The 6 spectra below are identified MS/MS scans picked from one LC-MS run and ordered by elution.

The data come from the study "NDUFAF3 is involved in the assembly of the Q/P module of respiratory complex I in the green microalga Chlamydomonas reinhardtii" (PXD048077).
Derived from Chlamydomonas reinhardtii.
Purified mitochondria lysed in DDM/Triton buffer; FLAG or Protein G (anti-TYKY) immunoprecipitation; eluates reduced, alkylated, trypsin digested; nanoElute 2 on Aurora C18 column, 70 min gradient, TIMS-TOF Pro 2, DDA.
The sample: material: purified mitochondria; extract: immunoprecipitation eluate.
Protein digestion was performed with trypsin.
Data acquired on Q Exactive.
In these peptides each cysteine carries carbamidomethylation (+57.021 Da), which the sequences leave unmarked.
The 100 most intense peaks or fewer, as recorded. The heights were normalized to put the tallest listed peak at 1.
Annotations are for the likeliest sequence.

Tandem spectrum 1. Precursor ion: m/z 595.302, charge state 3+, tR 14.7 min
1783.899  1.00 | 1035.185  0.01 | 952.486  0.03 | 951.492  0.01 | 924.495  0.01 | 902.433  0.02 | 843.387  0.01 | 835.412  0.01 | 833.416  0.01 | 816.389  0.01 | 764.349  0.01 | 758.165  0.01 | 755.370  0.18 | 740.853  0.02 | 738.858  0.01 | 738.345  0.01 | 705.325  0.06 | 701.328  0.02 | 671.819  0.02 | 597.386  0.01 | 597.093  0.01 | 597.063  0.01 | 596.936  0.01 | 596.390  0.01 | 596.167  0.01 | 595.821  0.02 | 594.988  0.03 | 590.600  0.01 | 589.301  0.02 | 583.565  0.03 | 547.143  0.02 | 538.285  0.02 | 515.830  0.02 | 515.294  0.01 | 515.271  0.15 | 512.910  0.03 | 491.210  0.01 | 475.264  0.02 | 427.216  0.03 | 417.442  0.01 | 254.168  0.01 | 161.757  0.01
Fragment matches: 475.264: y4, 705.325: y6, 833.416: y7, 515.271: y9(2+), 755.370: b7, 951.492: b9, 816.389: y7-NH3, 738.345: b7-NH3, 589.301: parent-H2O(3+), 1783.899: parent
Top candidate: EGLRPSDPVKDDSVNR, probability 0.90
Modifications: none; Elemental formula: C73H122N24O28; Bond coverage: 4 of 15; Protein: Small ribosomal subunit protein uS15c (CHLRE_17g731250v5, A0A2K3CQY8); Neutral mass: 1782.884 Da; Order taken from the database: E1-D7, P8-V9, S13-R16

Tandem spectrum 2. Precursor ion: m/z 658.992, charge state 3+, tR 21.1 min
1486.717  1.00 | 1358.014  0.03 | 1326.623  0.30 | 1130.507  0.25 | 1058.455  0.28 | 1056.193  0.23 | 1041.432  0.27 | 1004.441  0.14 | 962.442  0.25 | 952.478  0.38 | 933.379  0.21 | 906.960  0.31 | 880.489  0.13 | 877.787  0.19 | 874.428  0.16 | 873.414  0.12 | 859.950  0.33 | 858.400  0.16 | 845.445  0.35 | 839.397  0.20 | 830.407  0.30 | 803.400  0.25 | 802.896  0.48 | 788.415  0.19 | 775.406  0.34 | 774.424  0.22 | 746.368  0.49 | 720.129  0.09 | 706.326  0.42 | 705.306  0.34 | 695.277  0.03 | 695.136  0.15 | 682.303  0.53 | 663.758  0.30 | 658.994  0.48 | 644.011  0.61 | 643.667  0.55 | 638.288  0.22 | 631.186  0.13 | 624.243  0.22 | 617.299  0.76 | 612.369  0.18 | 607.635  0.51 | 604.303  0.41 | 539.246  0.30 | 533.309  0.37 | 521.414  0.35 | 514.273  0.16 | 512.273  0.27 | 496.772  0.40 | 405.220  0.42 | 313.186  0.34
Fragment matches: 617.299: y5, 873.414: y7, 1130.507: y9, 874.428: y16(2+), 774.424: b9, 845.445: b10, 1486.717: b15, 658.994: parent(3+)
Top candidate: VGAAVAAAYAEQQQQQGER, probability 0.90
Modifications: none; Elemental formula: C82H131N27O30; Bond coverage: 6 of 18; Protein: Pseudouridine-5'-phosphate glycosidase (CHLRE_02g144000v5, A0A2K3E3X7); Neutral mass: 1973.954 Da; Order taken from the database: V1-A3, A4-Y9, E11-Q12, Q16-R19

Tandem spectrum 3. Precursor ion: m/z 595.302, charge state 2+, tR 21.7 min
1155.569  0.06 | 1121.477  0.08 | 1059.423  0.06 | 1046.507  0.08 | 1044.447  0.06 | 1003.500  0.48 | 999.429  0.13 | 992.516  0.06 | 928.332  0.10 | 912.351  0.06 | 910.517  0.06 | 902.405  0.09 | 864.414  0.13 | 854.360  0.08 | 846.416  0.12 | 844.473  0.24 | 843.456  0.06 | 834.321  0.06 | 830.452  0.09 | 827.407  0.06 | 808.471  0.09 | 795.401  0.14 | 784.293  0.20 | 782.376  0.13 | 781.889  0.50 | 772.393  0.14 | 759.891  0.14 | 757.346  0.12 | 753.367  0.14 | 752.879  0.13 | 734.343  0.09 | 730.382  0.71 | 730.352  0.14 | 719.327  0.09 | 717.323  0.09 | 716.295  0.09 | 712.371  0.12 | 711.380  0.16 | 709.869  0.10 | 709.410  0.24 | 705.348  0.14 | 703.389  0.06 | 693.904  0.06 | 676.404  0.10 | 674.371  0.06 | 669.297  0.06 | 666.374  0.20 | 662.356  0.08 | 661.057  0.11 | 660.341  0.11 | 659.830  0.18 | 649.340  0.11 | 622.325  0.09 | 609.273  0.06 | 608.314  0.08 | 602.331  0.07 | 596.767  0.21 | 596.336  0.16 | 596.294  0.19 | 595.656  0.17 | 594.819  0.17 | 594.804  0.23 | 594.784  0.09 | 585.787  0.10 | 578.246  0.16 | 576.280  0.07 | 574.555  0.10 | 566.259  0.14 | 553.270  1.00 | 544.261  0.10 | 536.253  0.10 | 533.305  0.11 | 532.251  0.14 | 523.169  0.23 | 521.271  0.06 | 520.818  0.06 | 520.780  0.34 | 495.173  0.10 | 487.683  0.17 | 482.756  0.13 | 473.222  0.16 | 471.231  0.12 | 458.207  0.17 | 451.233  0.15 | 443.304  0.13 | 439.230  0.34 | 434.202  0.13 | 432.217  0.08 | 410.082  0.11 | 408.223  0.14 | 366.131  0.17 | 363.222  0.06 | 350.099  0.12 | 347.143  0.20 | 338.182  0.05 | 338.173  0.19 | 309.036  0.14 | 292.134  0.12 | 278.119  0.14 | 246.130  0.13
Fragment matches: 602.331: y5, 730.382: y7, 843.456: y8, 1003.500: y9, 347.143: b3, 717.323: b7, 902.405: b9, 712.371: y7-H2O
Top candidate: SVCIGAEQGLR, probability 0.90
Modifications: only the fixed ones; Elemental formula: C48H84N16O17S; Bond coverage: 6 of 10; Neutral mass: 1188.589 Da; Order taken from the database: S1-V2, G5-A6, Q8-G9, L10-R11

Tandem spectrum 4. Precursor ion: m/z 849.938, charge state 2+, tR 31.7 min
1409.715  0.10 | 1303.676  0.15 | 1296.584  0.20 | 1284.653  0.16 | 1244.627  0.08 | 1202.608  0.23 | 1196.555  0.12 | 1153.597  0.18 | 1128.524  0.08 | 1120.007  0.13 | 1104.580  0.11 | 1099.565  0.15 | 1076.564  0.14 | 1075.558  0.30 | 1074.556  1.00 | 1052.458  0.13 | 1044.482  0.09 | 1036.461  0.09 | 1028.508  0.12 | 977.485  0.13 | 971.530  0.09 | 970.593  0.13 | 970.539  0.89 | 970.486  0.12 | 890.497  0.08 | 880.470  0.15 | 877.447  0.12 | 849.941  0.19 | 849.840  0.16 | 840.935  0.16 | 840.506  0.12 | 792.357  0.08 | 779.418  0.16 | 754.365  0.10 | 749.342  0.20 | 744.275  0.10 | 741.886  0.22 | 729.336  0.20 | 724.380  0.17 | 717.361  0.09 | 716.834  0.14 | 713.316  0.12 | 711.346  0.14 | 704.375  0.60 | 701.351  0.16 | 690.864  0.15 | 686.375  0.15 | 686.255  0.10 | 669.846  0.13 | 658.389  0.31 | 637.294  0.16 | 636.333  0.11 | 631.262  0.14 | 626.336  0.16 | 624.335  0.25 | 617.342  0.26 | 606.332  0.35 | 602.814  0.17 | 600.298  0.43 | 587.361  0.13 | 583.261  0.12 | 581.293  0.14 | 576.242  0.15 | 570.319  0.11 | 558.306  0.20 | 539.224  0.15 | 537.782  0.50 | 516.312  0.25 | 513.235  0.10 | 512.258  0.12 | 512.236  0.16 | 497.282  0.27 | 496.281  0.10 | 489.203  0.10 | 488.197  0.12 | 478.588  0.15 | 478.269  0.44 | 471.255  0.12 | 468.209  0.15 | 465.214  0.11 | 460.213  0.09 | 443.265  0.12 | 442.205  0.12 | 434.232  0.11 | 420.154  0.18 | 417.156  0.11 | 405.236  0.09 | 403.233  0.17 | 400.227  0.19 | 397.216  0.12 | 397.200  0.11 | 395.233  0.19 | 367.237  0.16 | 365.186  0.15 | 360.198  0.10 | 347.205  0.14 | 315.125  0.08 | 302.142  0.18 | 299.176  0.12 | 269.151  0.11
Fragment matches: 403.233: y3, 516.312: y4, 587.361: y5, 658.389: y6, 970.539: y9, 1099.565: y10, 1284.653: y12, 600.298: b6, 729.336: b7, 1409.715: b14, 570.319: y5-NH3, 1153.597: y11-NH3, 690.864: y13-NH3(2+), 397.216: b4-H2O, 512.236: b5-NH3, 583.261: b6-NH3, 840.935: parent-H2O(2+), 849.941: parent(2+), 513.235: b5-NH3 M+1
Top candidate: AETLNAEPNTAAILDR, probability 0.99
Modifications: none; Elemental formula: C71H119N21O27; Bond coverage: 8 of 15; Protein: Flagellar associated protein (CHLRE_03g199500v5, A0A2K3DZI2); Neutral mass: 1697.861 Da; Order taken from the database: A1-L4, N5-A6, P8-T10, D15-R16

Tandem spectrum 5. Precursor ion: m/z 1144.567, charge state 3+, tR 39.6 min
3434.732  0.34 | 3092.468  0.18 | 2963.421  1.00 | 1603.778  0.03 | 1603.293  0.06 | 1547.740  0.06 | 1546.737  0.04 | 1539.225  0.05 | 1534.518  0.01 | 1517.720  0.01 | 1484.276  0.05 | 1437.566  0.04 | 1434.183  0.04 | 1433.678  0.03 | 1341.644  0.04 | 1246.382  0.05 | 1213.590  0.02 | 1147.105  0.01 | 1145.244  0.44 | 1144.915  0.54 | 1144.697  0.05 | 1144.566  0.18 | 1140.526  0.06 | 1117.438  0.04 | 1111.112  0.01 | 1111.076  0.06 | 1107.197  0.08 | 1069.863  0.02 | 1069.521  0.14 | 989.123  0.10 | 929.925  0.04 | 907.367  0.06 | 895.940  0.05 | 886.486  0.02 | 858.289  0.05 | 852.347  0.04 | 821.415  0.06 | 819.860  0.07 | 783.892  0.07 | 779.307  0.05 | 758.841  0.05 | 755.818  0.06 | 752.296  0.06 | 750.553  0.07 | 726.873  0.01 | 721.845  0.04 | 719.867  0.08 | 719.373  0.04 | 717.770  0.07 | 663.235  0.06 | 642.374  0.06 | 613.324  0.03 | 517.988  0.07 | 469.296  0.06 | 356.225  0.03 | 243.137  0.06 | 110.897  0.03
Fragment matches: 886.486: y7, 719.373: y12(2+), 783.892: y13(2+), 1341.644: y23(2+), 1433.678: y25(2+), 2963.421: y26, 3092.468: y27, 1546.737: y27(2+), 1603.293: y28(2+), 243.137: internal IE, 1434.183: y25(2+) M+1
Top candidate: IIIEPPSTTQEEEVEGLEPEPVEEDRPLTR, probability 0.90
Modifications: none; Elemental formula: C148H239N37O56; Bond coverage: 8 of 29; Protein: Outer dynein arm protein 1 (ODA1, A8JF70); Neutral mass: 3430.679 Da; Order taken from the database: P6-S7, T8-L17, P19-E23, E24-R30

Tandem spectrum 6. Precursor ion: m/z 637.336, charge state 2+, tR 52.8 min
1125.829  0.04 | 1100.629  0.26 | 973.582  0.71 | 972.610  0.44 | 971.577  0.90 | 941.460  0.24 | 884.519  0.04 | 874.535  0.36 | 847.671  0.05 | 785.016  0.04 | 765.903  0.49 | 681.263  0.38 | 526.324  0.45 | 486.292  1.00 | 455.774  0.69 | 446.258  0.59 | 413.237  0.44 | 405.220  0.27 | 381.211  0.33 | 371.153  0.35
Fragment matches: 446.258: y4, 874.535: y8, 971.577: y9, 486.292: y9(2+), 1100.629: y10, 413.237: internal PLTT, 526.324: internal PLTTL
Top candidate: [Acetyl]-MEPLTTLEGLK, probability 0.90
Modifications: acetylation on the N-terminus; Elemental formula: C56H96N12O19S; Bond coverage: 4 of 10; Protein: MIR domain-containing protein (CHLRE_16g665450v5, A0A2K3CTW4); Neutral mass: 1272.657 Da; Order taken from the database: L4-L7, E8-K11